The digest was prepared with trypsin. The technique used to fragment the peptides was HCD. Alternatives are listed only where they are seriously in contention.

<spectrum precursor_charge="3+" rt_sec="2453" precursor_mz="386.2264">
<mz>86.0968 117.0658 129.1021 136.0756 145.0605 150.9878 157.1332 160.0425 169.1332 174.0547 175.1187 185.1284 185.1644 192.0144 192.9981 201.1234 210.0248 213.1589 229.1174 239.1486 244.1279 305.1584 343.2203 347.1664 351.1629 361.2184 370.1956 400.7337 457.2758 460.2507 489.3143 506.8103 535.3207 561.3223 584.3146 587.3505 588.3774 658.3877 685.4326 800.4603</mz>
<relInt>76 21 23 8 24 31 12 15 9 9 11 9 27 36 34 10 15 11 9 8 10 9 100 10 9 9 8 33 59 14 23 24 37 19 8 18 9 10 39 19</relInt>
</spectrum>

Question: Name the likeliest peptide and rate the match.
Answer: {"SGVLDALRVAR": "90%"}

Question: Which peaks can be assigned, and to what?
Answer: 175.1187 y1, 685.4326 y6, 343.2203 y6^2, 800.4603 y7, 400.7337 y7^2, 457.2758 y8^2, 506.8103 y9^2, 535.3207 y10^2, 145.0605 b2, 244.1279 b3, 117.0658 a2, 185.1644 int. VL-28, 213.1589 int. VL, 229.1174 int. LD, 86.0968 L/I immonium

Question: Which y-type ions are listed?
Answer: y1, y6, y7, y8, y9 and y10.

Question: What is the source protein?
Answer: Myosin motor domain-containing protein (PANT1444_LOCUS8416, A0A7S0HLT6, Phaeocystis antarctica), residues 603 to 613.

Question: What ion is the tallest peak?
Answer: m/z 343.2203 = y6^2; the last 6 residues (ALRVAR), charge 2+.